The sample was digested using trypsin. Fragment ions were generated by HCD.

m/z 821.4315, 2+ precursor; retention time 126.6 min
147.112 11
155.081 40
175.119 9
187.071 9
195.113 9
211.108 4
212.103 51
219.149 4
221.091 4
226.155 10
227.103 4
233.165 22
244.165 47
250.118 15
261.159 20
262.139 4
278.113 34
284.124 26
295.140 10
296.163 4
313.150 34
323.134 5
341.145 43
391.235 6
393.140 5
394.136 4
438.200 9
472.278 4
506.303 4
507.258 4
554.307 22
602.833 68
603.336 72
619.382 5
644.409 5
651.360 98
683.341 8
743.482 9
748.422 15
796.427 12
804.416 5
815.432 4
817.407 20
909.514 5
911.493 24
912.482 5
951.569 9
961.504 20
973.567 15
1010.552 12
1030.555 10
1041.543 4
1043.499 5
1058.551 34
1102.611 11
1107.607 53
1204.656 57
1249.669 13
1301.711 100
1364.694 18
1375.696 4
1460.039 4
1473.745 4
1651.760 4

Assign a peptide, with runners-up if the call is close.
GPGEPPPTLLEYFPK (99%)

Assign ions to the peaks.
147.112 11 y1
155.081 40 b2
175.119 9 ?
187.071 9 internal-GE
195.113 9 internal-PP
211.108 4 ?
212.103 51 b3
219.149 4 ?
221.091 4 ?
226.155 10 y2-H2O
227.103 4 internal-EP
233.165 22 ?
244.165 47 y2
250.118 15 ?
261.159 20 ?
262.139 4 ?
278.113 34 ?
284.124 26 internal-PGE
295.140 10 ?
296.163 4 internal-PPT
313.150 34 a4
323.134 5 b4-H2O
341.145 43 b4
391.235 6 y3
393.140 5 ?
394.136 4 ?
438.200 9 b5
472.278 4 ?
506.303 4 ?
507.258 4 ?
554.307 22 ?
602.833 68 y10 2+
603.336 72 y10 2+ M+1
619.382 5 internal-PPPTLL
644.409 5 ?
651.360 98 y11 2+
683.341 8 y5
743.482 9 ?
748.422 15 ?
796.427 12 y6
804.416 5 ?
815.432 4 ?
817.407 20 ?
909.514 5 y7
911.493 24 ?
912.482 5 ?
951.569 9 ?
961.504 20 ?
973.567 15 ?
1010.552 12 y8
1030.555 10 ?
1041.543 4 ?
1043.499 5 ?
1058.551 34 ?
1102.611 11 ?
1107.607 53 y9
1204.656 57 y10
1249.669 13 ?
1301.711 100 y11
1364.694 18 ?
1375.696 4 ?
1460.039 4 ?
1473.745 4 ?
1651.760 4 ?

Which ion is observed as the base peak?
The annotation at m/z 1301.711 is y11, which stands for the last 11 residues (PPPTLLEYFPK), charge 1+.